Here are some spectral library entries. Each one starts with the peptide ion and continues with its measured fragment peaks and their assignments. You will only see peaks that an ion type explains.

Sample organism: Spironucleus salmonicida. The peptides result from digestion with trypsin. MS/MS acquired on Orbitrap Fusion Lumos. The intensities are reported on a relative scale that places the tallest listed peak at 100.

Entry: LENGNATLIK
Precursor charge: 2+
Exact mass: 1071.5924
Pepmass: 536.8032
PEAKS
129.102 6 (y1-H2O) / 130.086 6 (y1-NH3) /
147.112 12 (y1) / 172.071 1 (NG internal) /
215.138 60 (a2) / 243.133 28 (b2) /
260.195 8 (y2) / 357.150 1 (NGNA internal) /
373.280 10 (y3) / 474.327 13 (y4) /
545.364 11 (y5) / 659.406 8 (y6) /
682.313 3 (b7-H2O) / 700.318 1 (b7) /
716.427 30 (y7) / 812.458 5 (y8-H2O) /
813.445 14 (y8-NH3) / 830.470 100 (y8) /
941.500 9 (y9-H2O) / 942.489 13 (y9-NH3) /
959.511 32 (y9)
$$$$
Match confidence: 99%

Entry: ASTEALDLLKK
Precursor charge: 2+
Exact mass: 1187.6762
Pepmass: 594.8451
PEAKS
129.102 15 (y1-H2O) / 147.112 17 (y1) /
242.111 15 (b3-H2O) / 729.483 26 (y6) /
800.522 100 (y7) / 929.563 58 (y8) /
1030.608 55 (y9)
$$$$
Match confidence: 99%

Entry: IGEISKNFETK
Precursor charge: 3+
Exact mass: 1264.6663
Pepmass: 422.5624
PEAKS
120.081 9 (imm F) / 129.102 44 (y1-H2O) /
147.112 15 (y1) / 171.112 20 (b2) /
230.149 7 (y2-H2O) / 248.160 58 (y2) /
300.154 8 (b3) / 391.159 8 (NFE internal) /
483.766 29 (y8++) / 524.270 20 (y4) /
539.280 8 (y9-H2O++) / 548.288 5 (y9++) /
576.796 99 (y10++) / 621.290 5 (y5-NH3) /
638.312 40 (y5) / 766.406 34 (y6) /
835.430 8 (y7-H2O) / 853.440 100 (y7) /
966.521 21 (y8)
$$$$
Match confidence: 99%